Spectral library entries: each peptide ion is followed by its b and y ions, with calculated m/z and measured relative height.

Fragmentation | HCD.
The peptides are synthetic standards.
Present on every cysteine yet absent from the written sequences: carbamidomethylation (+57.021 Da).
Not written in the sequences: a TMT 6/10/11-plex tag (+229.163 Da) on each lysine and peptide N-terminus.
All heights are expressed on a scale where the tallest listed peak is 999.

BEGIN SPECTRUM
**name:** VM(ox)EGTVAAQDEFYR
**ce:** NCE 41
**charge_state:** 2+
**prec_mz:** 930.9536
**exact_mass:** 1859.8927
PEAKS
> 175.119: 699 y1
> 329.239: 549 b1
> 338.182: 150 y2
> 476.274: 40 b2
> 485.251: 410 y3
> 605.317: 30 b3
> 614.293: 999 y4
> 729.320: 100 y5
> 763.386: 110 b5
> 857.379: 40 y6
> 862.454: 70 b6
> 928.416: 80 y7
> 933.491: 60 b7
> 999.453: 110 y8
> 1004.528: 20 b8
> 1098.521: 170 y9
> 1199.569: 30 y10
> 1256.591: 170 y11
> 1385.633: 60 y12
END SPECTRUM

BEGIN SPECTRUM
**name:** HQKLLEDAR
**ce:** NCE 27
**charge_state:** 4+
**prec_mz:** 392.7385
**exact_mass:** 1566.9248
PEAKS
> 175.119: 100 y1
> 184.118: 80 b1++
> 246.156: 599 y2
> 248.147: 320 b2++
> 284.853: 929 b3+++
> 302.158: 20 y5++
> 322.548: 609 b4+++
> 360.243: 100 b5+++
> 361.183: 190 y3
> 367.229: 360 b1
> 403.257: 50 b6+++
> 426.776: 999 b3++
> 441.599: 110 b7+++
> 483.318: 410 b4++
> 490.226: 519 y4
> 495.288: 20 b2
> 537.329: 140 y7++
> 539.860: 40 b5++
> 601.359: 40 y8++
> 603.310: 360 y5
> 716.394: 140 y6
END SPECTRUM

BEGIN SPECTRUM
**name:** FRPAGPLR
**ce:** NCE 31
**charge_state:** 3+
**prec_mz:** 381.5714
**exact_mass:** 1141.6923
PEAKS
> 175.119: 909 y1
> 193.132: 120 y3++
> 221.642: 60 y4++
> 267.173: 679 b2++
> 288.203: 80 y2
> 305.687: 230 y6++
> 315.700: 10 b3++
> 351.218: 50 b4++
> 377.239: 240 b1
> 379.729: 999 b5++
> 383.738: 60 y7++
> 385.256: 270 y3
> 428.256: 400 b6++
> 442.277: 809 y4
> 484.798: 430 b7++
> 513.314: 400 y5
> 533.340: 40 b2
> 610.367: 709 y6
> 758.451: 40 b5
> 855.504: 10 b6
END SPECTRUM

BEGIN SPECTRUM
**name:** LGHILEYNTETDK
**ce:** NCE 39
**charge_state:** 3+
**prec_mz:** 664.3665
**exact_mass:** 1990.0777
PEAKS
> 269.171: 350 b3++
> 325.713: 400 b4++
> 343.254: 50 b1
> 376.276: 450 y1
> 382.255: 200 b5++
> 400.276: 150 b2
> 446.776: 410 b6++
> 491.303: 190 y2
> 528.308: 50 b7++
> 537.335: 999 b3
> 585.329: 30 b8++
> 592.350: 360 y3
> 650.419: 250 b4
> 721.393: 150 y4
> 763.503: 100 b5
> 822.441: 130 y5
> 892.545: 100 b6
> 936.484: 70 y6
> 1055.609: 20 b7
> 1099.547: 40 y7
> 1169.652: 10 b8
> 1228.589: 20 y8
END SPECTRUM